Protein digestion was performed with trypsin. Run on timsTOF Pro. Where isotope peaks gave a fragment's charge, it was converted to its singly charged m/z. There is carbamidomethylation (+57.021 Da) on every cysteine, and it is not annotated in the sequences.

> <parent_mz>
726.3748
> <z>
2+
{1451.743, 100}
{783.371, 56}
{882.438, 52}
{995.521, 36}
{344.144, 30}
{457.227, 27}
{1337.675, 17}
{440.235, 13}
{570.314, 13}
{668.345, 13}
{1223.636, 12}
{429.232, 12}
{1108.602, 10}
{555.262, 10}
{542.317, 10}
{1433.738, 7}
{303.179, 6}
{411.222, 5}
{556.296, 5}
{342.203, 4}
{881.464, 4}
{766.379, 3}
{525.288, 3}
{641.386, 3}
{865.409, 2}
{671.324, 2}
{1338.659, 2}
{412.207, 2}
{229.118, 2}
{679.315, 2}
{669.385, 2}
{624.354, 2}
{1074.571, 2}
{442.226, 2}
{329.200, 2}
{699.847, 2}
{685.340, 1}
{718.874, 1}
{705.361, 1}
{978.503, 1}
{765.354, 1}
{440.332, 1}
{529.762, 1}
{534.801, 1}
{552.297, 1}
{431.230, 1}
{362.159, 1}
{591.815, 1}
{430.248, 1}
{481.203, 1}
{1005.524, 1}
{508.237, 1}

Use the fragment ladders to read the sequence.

A precursor at m/z 726.3748 with charge 2+ means a neutral mass of 1450.735 Da.

y series (read from the C-terminus; start 19.018, water plus a proton):
y2 303.179: +284.161 = possibly Q + R (order not shown)
y3 440.235: +137.056 = H
y4 555.262: +115.027 = D
y5 668.345: +113.083 = L/I
y6 783.371: +115.026 = D
y7 882.438: +99.067 = V
y8 995.521: +113.083 = L/I
y9 1108.602: +113.081 = L/I
y10 1223.636: +115.034 = D
y11 1338.659: +115.023 = D
Step from the final y ion to the whole peptide (MH+): 113.08 = L/I

b series from the N-terminal end, starting value H+ (1.007):
b2 229.118: +228.111 = possibly D + L/I, or E + V, or M + P (order not shown)
b3 344.144: +115.026 = D
b4 457.227: +113.083 = L/I
b5 570.314: +113.087 = L/I
b6 669.385: +99.071 = V

Sequence with mass gaps: LDDLLVDLDH(284.161 Da). Leu and Ile weigh the same, so both are written L.

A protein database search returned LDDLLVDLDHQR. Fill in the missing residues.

Gap 284.161 -> QR (284.160)
The whole peptide comes to 1450.742 Da, against 1450.735 measured.

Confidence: firm, 99%
Assignments: 229.12 -> b2, 303.18 -> y2, 342.20 -> internal DLL, 344.14 -> b3, 429.23 -> a4, 440.24 -> y3, 457.23 -> b4, 481.20 -> internal DLDH, 542.32 -> a5, 552.30 -> b5-H2O, 555.26 -> y4, 570.31 -> b5, 641.39 -> a6, 668.35 -> y5, 669.39 -> b6, 765.35 -> y6-H2O, 783.37 -> y6, 865.41 -> y7-NH3, 882.44 -> y7, 978.50 -> y8-NH3, 995.52 -> y8, 1108.60 -> y9, 1223.64 -> y10, 1338.66 -> y11, 1451.74 -> prec